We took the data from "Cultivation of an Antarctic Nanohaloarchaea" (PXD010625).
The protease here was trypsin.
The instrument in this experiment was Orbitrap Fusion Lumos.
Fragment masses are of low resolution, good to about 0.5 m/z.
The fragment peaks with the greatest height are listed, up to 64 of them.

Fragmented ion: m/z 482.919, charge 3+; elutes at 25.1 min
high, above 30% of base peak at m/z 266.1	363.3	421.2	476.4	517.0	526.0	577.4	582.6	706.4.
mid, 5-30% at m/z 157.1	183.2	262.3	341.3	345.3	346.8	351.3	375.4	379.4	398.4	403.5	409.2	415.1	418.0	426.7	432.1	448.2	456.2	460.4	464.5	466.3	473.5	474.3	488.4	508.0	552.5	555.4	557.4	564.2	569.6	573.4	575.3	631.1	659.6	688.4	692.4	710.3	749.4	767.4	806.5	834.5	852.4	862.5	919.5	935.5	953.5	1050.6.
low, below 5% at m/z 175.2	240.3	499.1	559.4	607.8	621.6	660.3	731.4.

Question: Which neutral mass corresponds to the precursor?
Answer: M = (m/z − 1.00728) × 3 = 1445.735 Da.

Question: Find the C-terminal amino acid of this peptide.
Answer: R, arginine.

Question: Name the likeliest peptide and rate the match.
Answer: EGPLSEKETLTSR, almost certain

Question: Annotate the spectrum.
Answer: {"157.1": "y1-H2O", "175.2": "y1", "262.3": "y2", "266.1": "b3-H2O", "351.3": "y9+++", "363.3": "y3", "418.0": "y7++", "421.2": "y11+++", "466.3": "b5-H2O", "473.5": "y8-H2O++", "476.4": "y4", "517.0": "y9-H2O++", "526.0": "y9++", "559.4": "y5-H2O", "573.4": "y10-H2O++", "577.4": "y5", "582.6": "y10++", "631.1": "y11++", "659.6": "y12++", "688.4": "y6-H2O", "706.4": "y6", "834.5": "y7", "852.4": "b8-H2O", "953.5": "b9-H2O", "1050.6": "y9"}

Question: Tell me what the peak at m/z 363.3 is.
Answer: The annotation at m/z 363.3 is y3, which stands for the last 3 residues (TSR), charge 1+.

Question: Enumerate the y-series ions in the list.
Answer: y1, y2, y3, y4, y5, y6, y7, y9, y10, y11 and y12.

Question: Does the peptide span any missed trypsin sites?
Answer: 1, namely after K7.